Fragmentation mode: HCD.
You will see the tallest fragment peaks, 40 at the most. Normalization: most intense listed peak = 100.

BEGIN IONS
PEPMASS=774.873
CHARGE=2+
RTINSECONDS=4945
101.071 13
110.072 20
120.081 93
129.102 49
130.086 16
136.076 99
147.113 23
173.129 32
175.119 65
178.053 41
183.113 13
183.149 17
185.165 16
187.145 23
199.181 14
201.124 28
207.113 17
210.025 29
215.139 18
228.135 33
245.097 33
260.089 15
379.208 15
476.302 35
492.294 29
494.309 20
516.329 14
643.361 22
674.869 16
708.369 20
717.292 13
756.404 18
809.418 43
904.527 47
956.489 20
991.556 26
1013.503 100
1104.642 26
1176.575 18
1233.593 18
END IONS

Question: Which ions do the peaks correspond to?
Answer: y1 +R at 175.119, y3 +FG at 379.208, y4 +L at 492.294, y6 +TD at 708.369, y7 +T at 809.418, y8 +F at 956.489, y9 +G at 1013.503, y10 +Y at 1176.575, y11 +G at 1233.593, b2 +LS at 201.124, b2-18 at 183.113, a2 at 173.129, internal SDG at 260.089, Imm-F at 120.081, Imm-Y at 136.076

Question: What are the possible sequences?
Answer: LSDGYGFTTDLFGR
Certainty: firm, 99%

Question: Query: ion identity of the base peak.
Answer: The ion observed at m/z 1013.503 is y9. It represents the last 9 residues (GFTTDLFGR), charge 1+.

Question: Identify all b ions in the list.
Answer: b2.

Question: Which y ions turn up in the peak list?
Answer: y1, y3, y4, y6, y7, y8, y9, y10 and y11.

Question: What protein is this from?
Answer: Heterogeneous nuclear ribonucleoprotein F (HNRNPF, P52597), residues 249 to 262.